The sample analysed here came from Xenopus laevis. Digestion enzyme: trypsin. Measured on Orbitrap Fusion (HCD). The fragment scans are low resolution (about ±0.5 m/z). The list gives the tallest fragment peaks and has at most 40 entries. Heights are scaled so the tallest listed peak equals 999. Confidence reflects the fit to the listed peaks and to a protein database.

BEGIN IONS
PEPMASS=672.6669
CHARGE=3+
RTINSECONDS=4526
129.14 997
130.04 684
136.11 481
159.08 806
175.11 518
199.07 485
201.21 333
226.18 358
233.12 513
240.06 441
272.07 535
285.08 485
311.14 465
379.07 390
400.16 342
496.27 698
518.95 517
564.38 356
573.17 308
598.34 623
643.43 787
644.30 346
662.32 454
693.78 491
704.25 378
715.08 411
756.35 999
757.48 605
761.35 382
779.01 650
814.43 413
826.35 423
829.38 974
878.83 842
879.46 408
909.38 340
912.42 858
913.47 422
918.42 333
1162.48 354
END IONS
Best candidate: FHDFLGNSWGVLFSHPR, very high
Mods: none; Precursor error: -0.7 ppm; Explained intensity: 38%; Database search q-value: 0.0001; Protein: Peroxiredoxin-6 (prdx6.S, Q7SYQ4); Taxon: Xenopus laevis
Fragment matches:
imm W	159.08
y1	175.11
y2	272.07
b2	285.08
b3	400.16
y4	496.27
y5	643.43
y5 isotope	644.30
y6	756.35
y6 isotope	757.48
b13++	761.35
y8	912.42
y8 isotope	913.47
b8	918.42